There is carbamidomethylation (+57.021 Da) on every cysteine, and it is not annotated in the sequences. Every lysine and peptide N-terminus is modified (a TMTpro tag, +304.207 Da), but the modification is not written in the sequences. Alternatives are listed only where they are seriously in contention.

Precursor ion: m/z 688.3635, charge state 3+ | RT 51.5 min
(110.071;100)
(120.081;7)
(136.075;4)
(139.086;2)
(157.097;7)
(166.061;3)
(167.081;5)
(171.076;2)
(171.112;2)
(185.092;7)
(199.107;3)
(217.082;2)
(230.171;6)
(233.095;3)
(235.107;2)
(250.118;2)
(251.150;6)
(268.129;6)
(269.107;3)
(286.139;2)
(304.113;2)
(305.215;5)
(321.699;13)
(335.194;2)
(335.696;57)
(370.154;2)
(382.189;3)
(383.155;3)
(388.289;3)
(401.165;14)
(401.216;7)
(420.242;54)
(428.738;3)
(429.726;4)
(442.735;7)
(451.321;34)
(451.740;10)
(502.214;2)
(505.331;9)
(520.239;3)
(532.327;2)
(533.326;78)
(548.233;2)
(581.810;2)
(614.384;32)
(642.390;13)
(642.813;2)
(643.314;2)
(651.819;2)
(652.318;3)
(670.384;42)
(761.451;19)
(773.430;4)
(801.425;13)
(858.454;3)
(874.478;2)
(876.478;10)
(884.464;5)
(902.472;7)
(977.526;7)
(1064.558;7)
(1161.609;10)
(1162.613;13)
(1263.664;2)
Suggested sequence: DIHMTPSTDFYK, 99%
Molecular formula: C81[13C]14H145N17[15N]4O27S | Mass error: -0.2 ppm | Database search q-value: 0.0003 | Source protein: Protein transport protein Sec24A (SEC24A, O95486) | Neutral mass: 2062.069 Da
Matched peaks: 451.32: y1+ +K; 614.38: y2+ +Y; 761.45: y3+ +F; 876.48: y4+ +D; 977.53: y5+ +T; 1064.56: y6+ +S; 1161.61: y7+ +P; 420.24: b1+ +D; 533.33: b2+ +I; 670.38: b3+ +H; 335.70: b3++; 801.43: b4+ +M; 401.22: b4++; 902.47: b5+ +T; 451.74: b5++; 651.82: b9++; 884.46: b5-H2O+; 442.74: b5-H2O++; 642.81: b9-H2O++; 505.33: a2+; 642.39: a3+; 773.43: a4+; 874.48: a5+; 157.10: internal PS-CO; 167.08: internal PS-H2O; 171.11: internal TP-CO; 185.09: internal PS; 199.11: internal TP; 217.08: internal TD; 233.10: internal MT; 251.15: internal IH; 268.13: internal TPS-H2O; 269.11: internal HM; 286.14: internal TPS; 304.11: internal STD; 370.15: internal HMT; 382.19: internal IHM; 401.17: internal PSTD; 548.23: internal PSTDF; 110.07: imm. H; 120.08: imm. F; 136.08: imm. Y; 305.22: tag ion; 643.31: b9-H2O++ isotope; 652.32: b9++ isotope; 1162.61: y7+ isotope

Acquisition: In terms of species, the sample is from Homo sapiens. The sample: material: cells. Peptides were generated by digestion with trypsin. Fragmentation: HCD.